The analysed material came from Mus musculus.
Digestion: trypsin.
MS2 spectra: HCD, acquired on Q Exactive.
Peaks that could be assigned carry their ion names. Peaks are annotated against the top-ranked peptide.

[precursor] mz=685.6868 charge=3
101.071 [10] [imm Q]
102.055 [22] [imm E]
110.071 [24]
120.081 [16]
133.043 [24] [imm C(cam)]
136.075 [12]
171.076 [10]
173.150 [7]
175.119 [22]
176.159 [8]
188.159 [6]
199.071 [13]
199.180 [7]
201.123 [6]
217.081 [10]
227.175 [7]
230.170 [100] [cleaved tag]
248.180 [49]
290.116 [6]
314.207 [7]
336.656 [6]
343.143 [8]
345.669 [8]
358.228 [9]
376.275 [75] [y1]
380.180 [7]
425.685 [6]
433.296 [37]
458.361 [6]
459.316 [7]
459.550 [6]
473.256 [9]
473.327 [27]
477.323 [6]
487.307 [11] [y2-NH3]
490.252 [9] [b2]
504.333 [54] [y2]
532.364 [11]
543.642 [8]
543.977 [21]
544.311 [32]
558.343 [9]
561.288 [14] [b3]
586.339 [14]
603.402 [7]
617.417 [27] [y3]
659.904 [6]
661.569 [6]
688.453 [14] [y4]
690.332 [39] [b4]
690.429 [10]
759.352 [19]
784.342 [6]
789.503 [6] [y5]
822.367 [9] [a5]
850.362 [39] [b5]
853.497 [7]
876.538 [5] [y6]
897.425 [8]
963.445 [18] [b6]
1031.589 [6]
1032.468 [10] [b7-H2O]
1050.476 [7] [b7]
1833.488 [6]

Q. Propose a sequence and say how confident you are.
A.
- (+229.16)-MEAEC(+57.02)LSESTALQK(+229.16), 99%